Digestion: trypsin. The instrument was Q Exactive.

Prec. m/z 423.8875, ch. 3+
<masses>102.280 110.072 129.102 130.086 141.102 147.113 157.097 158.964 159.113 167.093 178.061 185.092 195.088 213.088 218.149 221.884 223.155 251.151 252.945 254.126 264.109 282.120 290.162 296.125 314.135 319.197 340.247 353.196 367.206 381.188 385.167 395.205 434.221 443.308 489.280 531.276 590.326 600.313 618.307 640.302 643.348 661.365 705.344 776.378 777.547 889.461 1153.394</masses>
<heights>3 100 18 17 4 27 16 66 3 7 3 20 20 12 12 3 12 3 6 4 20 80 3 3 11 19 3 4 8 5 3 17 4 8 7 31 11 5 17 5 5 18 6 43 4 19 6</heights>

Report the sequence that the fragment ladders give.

The precursor ion (m/z 423.8875, charge 3+) has a neutral mass of 1268.641 Da.

y series | from C-terminus | start H2O + H+ (19.018):
y1 147.113: +128.095 = K
y2 218.149: +71.036 = A
y3 319.197: +101.048 = T
y4 434.221: +115.024 = D
y5 531.276: +97.055 = P
y6 618.307: +87.031 = S
y7 705.344: +87.037 = S
y8 776.378: +71.034 = A
y9 889.461: +113.083 = L/I
The last y ion falls 380.19 short of MH+, which corresponds to a stretch that the mass alone does not identify

Combined: [380.19]LASSPDTAK. These steps give only the mass of each gap. L stands for leucine or isoleucine, which have the same mass.

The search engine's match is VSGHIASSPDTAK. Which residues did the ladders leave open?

- VSGH: calculated 380.181, observed 380.19
Calculated mass 1268.636 Da; observed 1268.641 Da.

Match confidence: 0.99
Marked peaks:
* 110.07 = imm. H
* 282.12 = SGH internal
* 776.38 = y8
* 531.28 = y5
* 147.11 = y1
* 185.09 = SP internal
* 195.09 = GH internal
* 264.11 = SGH-H2O internal
* 319.20 = y3
* 889.46 = y9
* 129.10 = y1-H2O
* 618.31 = y6
* 130.09 = y1-NH3
* 395.21 = SGHI internal
* 157.10 = SP-CO internal
* 218.15 = y2
* 223.16 = HI-CO internal
* 213.09 = PD internal
* 314.14 = PDT internal
* 167.09 = GH-CO internal
* 705.34 = y7
* 381.19 = b4
* 353.20 = a4
* 434.22 = y4
* 159.11 = a2
* 251.15 = HI internal
* 296.13 = PDT-H2O internal